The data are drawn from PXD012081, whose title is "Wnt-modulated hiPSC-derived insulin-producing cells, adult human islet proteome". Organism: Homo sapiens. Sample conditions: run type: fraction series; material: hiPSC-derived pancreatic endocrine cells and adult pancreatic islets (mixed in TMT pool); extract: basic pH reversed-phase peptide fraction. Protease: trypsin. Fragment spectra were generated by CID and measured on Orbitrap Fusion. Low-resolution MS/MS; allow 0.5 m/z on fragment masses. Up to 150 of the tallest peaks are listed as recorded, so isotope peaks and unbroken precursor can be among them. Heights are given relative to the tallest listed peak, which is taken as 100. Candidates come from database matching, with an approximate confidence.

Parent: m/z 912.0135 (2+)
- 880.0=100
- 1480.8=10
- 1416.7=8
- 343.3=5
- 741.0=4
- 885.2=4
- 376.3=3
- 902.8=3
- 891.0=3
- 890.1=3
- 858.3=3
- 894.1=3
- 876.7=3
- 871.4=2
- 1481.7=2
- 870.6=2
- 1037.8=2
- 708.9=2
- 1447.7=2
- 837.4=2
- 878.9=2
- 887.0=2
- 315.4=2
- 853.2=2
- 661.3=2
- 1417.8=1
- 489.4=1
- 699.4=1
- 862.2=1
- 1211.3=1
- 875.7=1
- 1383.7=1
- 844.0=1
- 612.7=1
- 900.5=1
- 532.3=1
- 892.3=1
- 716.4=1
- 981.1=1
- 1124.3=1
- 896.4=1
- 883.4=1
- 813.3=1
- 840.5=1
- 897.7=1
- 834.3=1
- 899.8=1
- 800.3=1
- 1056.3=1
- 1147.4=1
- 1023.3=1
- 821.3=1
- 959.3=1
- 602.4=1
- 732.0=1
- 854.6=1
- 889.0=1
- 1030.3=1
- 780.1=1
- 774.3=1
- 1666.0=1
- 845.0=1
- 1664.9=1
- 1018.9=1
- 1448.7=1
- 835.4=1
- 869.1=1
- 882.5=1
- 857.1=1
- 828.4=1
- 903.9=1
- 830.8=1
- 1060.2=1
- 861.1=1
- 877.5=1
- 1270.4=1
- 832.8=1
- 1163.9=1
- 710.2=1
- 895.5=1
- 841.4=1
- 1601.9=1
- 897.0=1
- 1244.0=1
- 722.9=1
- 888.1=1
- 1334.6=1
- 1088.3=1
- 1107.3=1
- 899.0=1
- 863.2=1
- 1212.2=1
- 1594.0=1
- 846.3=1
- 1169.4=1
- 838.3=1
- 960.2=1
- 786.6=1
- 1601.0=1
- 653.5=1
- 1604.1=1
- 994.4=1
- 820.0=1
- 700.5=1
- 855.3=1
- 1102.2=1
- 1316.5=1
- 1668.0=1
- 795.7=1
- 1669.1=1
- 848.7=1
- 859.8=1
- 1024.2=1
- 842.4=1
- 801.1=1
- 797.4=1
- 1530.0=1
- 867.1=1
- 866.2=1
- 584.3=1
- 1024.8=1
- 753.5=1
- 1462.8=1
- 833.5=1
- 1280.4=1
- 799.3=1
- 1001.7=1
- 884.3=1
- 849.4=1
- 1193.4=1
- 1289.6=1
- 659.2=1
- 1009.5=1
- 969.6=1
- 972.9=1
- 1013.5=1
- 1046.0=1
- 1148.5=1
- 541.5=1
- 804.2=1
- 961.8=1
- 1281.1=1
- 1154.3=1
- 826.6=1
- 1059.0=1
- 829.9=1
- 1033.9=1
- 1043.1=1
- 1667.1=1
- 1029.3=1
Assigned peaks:
343.3: b1
376.3: y1
741.0: y11++
1480.8: y11
1481.7: y11 isotope
Peptide: [TMT6plex]-LPTASTC[Carbamidomethyl]M[Oxidation]NLLK[TMT6plex]
Posterior probability: 90%
PTMs: a TMT 6/10/11-plex tag on the N-terminus, carbamidomethylation on C7, oxidation on M8 and a TMT 6/10/11-plex tag on K12
Chemical formula: C73[13C]8H141N17[15N]2O23S2
Monoisotopic mass: 1822.0098 Da
Intensity explained: 10%
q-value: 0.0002
Source protein: Ubiquitin-protein ligase E3C (UBE3C, Q15386)
Taxon: Homo sapiens